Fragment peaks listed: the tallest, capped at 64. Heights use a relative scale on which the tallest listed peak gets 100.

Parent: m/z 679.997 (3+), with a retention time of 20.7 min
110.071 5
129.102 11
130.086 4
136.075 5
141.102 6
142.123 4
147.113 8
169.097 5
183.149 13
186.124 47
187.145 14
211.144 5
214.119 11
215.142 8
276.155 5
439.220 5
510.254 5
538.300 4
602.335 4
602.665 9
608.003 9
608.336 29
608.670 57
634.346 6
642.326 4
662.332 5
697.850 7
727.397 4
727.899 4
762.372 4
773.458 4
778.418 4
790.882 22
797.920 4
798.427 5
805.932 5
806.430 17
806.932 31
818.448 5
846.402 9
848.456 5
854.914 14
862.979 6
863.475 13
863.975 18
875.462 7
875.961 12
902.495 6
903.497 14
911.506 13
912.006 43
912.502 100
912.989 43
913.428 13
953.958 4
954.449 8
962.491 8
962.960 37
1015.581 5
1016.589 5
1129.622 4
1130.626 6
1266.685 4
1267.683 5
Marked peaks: 129.102 (y1-H2O+); 130.086 (y1-NH3+); 136.075 (immonium Y); 147.113 (y1+); 187.145 (a2+); 215.142 (b2+); 276.155 (y2+); 439.220 (y3+); 510.254 (y4+); 662.332 (y11++); 697.850 (y12++); 762.372 (y13++); 790.882 (y14++); 846.402 (y15-NH3++); 854.914 (y15++); 953.958 (y17-H2O++); 954.449 (y17-NH3++); 962.960 (y17++)
Candidate sequences:
#1 ITDQGEAALRDQTEAYEK - 0.99
Formula: C85H136N24O34; Bond coverage: 11 of 17; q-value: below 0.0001

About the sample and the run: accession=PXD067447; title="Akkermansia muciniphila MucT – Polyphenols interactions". The specimen is from Akkermansia muciniphila ATCC BAA-835. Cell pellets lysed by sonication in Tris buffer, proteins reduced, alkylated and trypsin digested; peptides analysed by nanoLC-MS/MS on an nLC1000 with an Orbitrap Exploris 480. Experimental condition: strain: MucT (ATCC BAA-835); material: cells; medium: basal medium; treatment: vehicle control; time: 21 h. The digestion used trypsin. Tandem mass spectra were obtained on Orbitrap Exploris 480 by means of HCD fragmentation.